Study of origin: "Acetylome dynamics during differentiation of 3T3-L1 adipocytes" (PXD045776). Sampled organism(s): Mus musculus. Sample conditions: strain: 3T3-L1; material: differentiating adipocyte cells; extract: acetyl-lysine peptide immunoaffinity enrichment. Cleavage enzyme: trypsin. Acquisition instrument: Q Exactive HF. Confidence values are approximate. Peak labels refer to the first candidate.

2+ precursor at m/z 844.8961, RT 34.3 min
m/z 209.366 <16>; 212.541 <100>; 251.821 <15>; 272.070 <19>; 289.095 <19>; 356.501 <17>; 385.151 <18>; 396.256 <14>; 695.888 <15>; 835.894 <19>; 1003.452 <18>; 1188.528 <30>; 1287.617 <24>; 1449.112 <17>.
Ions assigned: 1003.452 y9, 1188.528 y11 +GQ, 1287.617 y12 +V, 289.095 b2 +QC[Carbamidomethyl], 272.070 b2-NH3, 385.151 b3-NH3, 835.894 precursor-H2O(2+)
Proposed sequence: QC[Carbamidomethyl]IVGQC[Carbamidomethyl]GGSEK[Acetyl]PAR (confidence 90%)
PTMs: carbamidomethylation on C2, carbamidomethylation on C7 and acetylation on K12
Elemental formula: C67H113N23O24S2
Monoisotopic mass: 1687.7770 Da
Matched intensity: 43%
Backbone bonds with an ion: 4 of 14
Protein match: Conserved oligomeric Golgi complex subunit 1 (mKIAA1381, Q5DTY3)
Location: 639-653
Protein's organism: Mus musculus
Precursor neutral mass: 1687.778 Da